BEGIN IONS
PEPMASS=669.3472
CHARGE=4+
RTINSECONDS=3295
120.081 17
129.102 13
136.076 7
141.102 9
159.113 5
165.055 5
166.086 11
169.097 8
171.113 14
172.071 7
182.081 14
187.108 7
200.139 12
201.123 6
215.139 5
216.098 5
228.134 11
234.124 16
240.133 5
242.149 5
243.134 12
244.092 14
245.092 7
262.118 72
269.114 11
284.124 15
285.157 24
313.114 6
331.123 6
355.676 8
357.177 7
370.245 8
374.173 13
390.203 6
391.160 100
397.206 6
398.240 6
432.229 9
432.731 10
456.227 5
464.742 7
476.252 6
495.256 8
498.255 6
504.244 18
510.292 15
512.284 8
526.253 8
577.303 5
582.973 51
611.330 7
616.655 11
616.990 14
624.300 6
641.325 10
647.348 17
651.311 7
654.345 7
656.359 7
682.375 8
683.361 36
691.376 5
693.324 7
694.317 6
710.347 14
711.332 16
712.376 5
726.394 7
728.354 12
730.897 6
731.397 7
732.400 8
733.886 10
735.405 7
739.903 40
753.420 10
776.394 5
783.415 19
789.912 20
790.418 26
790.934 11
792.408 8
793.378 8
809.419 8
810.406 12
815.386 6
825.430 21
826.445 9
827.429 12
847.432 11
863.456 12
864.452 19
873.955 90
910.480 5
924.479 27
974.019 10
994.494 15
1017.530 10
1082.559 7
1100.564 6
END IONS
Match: IGNLNESVTPADLEKVFAEHKISY 0.99
Chemical formula: C120H188N30O39
Calculated monoisotopic mass: 2673.3650 Da
Precursor error: -2.0 ppm
Matched intensity: 47%
From protein: Insulin-like growth factor 2 mRNA-binding protein 1 (IGF2BP1, Q9NZI8)
Order not fixed by the main ion series: I1-G2, L13-E14, K15-V16, K21-I22
Interpreted peaks:
imm F 120.081
imm Y 136.076
b(2) 171.113
y(1) 182.081
y(2) 269.114
internal PAD 284.124
b(3) 285.157
internal NES-H2O 313.114
internal NES 331.123
internal LNE 357.177
a(4) 370.245
internal PADL 397.206
b(4) 398.240
b(5)-NH3 495.256
y(4) 510.292
b(5) 512.284
internal PADLE 526.253
y(15)(3+) 582.973
y(10)(2+) 611.330
y(16)(3+) 616.655
y(16)(3+) M+1 616.990
b(6)-NH3 624.300
b(6) 641.325
y(5) 647.348
internal PADLEK 654.345
b(7)-H2O 710.347
b(7)-NH3 711.332
b(7) 728.354
y(12)(2+) 732.400
y(6) 776.394
y(13)(2+) 789.912
y(13)(2+) M+1 790.418
b(8)-H2O 809.419
b(8)-NH3 810.406
y(14)(2+) 825.430
b(8) 827.429
y(7) 847.432
y(15)(2+) 873.955
y(16)(2+) 924.479
y(17)(2+) 974.019
y(8) 994.494
y(18)(2+) 1017.530

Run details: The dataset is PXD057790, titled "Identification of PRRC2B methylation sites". Taxonomy: Homo sapiens. Protein digestion was performed with chymotrypsin. Setup: Q Exactive, HCD.